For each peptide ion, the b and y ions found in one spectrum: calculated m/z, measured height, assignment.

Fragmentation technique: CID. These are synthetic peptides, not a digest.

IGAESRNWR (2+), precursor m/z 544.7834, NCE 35
171.113	62	b2
175.119	225	y1
242.150	34	b3
316.175	23	y4^2
359.691	999	y5^2
361.198	183	y2
371.193	61	b4
424.212	51	y6^2
457.728	28	b8^2
458.225	151	b5
459.731	175	y7^2
475.241	219	y3
488.241	231	y8^2
614.326	124	b6
631.342	71	y4
718.374	53	y5
728.369	145	b7
847.417	21	y6
914.448	210	b8
918.454	16	y7
975.476	17	y8

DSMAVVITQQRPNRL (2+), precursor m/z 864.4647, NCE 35
288.203	8	y2
334.107	17	b3
402.246	3	y3
405.144	48	b4
456.262	2	y7^2
499.299	58	y4
504.212	32	b5
563.328	9	y9^2
603.281	25	b6
612.862	10	y10^2
615.319	7	b11^2
655.400	7	y5
662.396	17	y11^2
697.915	15	y12^2
716.365	12	b7
720.867	1	b13^2
763.435	21	y13^2
783.458	11	y6
798.917	135	b14^2
806.951	999	y14^2
817.412	11	b8
911.517	5	y7
945.471	1	b9
1012.565	11	y8
1073.530	3	b10
1125.649	9	y9
1224.717	6	y10
1229.631	59	b11
1326.683	3	b12
1440.726	7	b13

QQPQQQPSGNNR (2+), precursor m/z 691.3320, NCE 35
257.124	127	b2
289.162	25	y2
354.177	143	b3
403.205	12	y3
450.718	2	y8^2
460.226	74	y4
482.236	271	b4
547.258	29	y5
563.273	999	y10^2
610.294	78	b5
627.303	71	y11^2
644.311	963	y6
738.353	77	b6
772.370	148	y7
835.406	2	b7
900.428	75	y8
922.438	16	b8
979.459	2	b9
1028.487	10	y9
1093.502	14	b10
1125.540	396	y10
1207.545	8	b11